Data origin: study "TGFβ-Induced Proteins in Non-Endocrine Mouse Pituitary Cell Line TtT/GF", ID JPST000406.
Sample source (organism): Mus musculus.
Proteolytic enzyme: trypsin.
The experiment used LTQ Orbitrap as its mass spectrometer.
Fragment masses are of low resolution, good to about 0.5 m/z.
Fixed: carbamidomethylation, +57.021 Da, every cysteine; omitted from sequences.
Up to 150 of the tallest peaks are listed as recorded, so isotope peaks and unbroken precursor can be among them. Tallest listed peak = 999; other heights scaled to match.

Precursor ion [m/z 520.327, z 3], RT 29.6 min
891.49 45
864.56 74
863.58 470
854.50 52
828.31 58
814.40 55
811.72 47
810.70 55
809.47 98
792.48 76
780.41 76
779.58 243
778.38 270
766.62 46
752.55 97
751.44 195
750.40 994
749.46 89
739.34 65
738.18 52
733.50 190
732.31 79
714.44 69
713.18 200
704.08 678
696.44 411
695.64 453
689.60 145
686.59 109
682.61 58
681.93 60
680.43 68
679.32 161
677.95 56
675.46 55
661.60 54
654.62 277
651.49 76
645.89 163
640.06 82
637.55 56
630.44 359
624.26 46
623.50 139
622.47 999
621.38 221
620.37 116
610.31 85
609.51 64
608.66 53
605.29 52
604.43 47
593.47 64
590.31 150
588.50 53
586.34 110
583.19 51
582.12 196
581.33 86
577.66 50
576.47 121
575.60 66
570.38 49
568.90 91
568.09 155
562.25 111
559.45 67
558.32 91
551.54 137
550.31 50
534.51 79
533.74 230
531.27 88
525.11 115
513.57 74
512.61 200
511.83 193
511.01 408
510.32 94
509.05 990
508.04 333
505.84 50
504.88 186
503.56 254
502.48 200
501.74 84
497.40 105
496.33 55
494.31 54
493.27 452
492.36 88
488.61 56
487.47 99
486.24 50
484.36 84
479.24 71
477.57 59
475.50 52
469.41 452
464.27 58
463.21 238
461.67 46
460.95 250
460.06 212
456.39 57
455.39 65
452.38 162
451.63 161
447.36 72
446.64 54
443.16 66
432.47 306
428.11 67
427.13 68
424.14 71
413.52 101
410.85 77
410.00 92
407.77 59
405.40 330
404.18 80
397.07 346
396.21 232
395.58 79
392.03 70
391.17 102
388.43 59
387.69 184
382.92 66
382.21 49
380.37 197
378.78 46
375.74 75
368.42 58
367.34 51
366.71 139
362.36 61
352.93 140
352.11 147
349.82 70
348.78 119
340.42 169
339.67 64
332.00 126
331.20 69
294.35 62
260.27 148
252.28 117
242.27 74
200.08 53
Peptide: K[+6.0201]K[+6.0201]VEAQLQELQVK[+6.0201]
Probability correct: 0.99
Chemical formula: C50[13C]18H121N19O21; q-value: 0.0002; Protein match: Myosin-9 (Myh9, Q8VDD5); Neutral mass: 1557.959 Da; Residues the ladder does not order: K2-E4, A5-Q6
Ion assignments:
  252.28 y2
  348.78 b6++
  380.37 y3
  405.40 b7++
  432.47 y7++
  469.41 b8++
  493.27 y4
  494.31 y4 isotope
  497.40 b4
  533.74 b9++
  590.31 b10++
  622.47 y5
  623.50 y5 isotope
  654.62 b11++
  704.08 b12++
  713.18 y12++
  750.40 y6
  751.44 y6 isotope
  809.47 b7
  863.58 y7
  864.56 y7 isotope